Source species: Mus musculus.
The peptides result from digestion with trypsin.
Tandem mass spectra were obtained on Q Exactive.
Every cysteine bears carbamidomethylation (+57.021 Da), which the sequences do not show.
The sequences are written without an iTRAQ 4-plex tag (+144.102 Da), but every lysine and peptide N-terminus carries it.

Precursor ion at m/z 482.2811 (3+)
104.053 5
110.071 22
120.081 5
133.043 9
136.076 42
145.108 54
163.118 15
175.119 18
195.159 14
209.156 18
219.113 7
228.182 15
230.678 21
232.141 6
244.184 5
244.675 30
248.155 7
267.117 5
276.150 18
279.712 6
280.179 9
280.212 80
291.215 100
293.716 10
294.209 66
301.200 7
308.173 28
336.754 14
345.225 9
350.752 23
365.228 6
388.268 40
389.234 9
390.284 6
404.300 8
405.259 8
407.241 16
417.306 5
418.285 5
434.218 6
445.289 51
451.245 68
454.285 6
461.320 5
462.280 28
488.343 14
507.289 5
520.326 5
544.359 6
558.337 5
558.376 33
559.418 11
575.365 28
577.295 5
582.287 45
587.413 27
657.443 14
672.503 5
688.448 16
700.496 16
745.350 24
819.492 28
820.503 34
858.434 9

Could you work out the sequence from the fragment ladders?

Precursor m/z 482.2811, charge 3+, neutral mass 1443.821 Da.

Beginning at water plus a proton (19.018), read the y ions from the C-terminus:
y1 291.215: +272.197 = K(+144.10)
y2 451.245: +160.030 = C(+57.02)
y3 582.287: +131.042 = M
y4 745.350: +163.063 = Y
y5 858.434: +113.084 = L/I
Gap from the last y ion to MH+: 586.39 = a gap, not read here

Here is the b series, read from the N-terminus and starting from a proton (1.007):
b1 417.306: +416.299 = K(+144.10) with the terminal +144.10
b2 488.343: +71.037 = A
b3 587.413: +99.070 = V
b4 700.496: +113.083 = L/I

We match the spectrum to KAVLYMCK, calculated mass 1443.831 Da. The mass differences alone cannot distinguish L from I.

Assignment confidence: 90%
Annotated peaks: 104.053 (immonium M) | 133.043 (immonium C(cam)) | 136.076 (immonium Y) | 145.108 (cleaved tag) | 209.156 (b1^2) | 244.675 (b2^2) | 291.215 (y1) | 294.209 (b3^2) | 350.752 (b4^2) | 417.306 (b1) | 434.218 (y2-17) | 451.245 (y2) | 488.343 (b2) | 559.418 (a3) | 582.287 (y3) | 587.413 (b3) | 672.503 (a4) | 700.496 (b4) | 745.350 (y4) | 858.434 (y5)